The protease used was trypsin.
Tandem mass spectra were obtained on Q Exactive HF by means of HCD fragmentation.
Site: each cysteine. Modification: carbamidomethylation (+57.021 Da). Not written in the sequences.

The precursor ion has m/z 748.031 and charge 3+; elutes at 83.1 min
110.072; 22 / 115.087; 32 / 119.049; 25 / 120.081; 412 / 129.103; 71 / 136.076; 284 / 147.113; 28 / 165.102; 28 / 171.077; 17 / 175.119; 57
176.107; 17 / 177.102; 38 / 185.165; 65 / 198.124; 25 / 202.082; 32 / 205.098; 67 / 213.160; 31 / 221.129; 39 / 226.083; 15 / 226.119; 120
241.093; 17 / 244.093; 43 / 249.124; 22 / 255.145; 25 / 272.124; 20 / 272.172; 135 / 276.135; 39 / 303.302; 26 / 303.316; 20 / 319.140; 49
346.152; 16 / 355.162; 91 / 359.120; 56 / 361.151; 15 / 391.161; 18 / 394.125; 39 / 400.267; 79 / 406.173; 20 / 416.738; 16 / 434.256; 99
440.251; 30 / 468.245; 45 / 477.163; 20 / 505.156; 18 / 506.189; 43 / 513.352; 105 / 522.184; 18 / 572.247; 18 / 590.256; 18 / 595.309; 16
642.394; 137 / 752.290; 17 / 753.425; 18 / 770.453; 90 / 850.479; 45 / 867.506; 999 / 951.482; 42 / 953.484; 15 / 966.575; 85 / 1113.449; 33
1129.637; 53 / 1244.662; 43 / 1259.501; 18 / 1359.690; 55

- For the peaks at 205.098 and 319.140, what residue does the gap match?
  A gap of 114.042 fits asparagine (N), residue mass 114.043.

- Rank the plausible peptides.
  FGNSTTFQDDYVPQEIKPR [confident]

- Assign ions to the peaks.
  {"immonium F": 120.081, "immonium Y": 136.076, "y1": 175.119, "a2": 177.102, "internal PQ-CO": 198.124, "internal NS": 202.082, "b2": 205.098, "internal TF-CO": 221.129, "internal PQ": 226.119, "internal QD": 244.093, "internal TF": 249.124, "y2-NH3": 255.145, "y2": 272.172, "internal FQ": 276.135, "b3": 319.140, "internal PQE": 355.162, "internal QDD": 359.120, "internal FQD": 391.161, "internal DDY": 394.125, "y3": 400.267, "b4": 406.173, "y7++": 434.256, "internal PQEI": 468.245, "internal FQDD": 506.189, "y4": 513.352, "internal QDDY": 522.184, "b6-H2O": 590.256, "y5": 642.394, "y6-NH3": 753.425, "y6": 770.453, "y7-NH3": 850.479, "y7": 867.506, "y8": 966.575, "b10": 1113.449, "y9": 1129.637, "y10": 1244.662, "y11": 1359.690}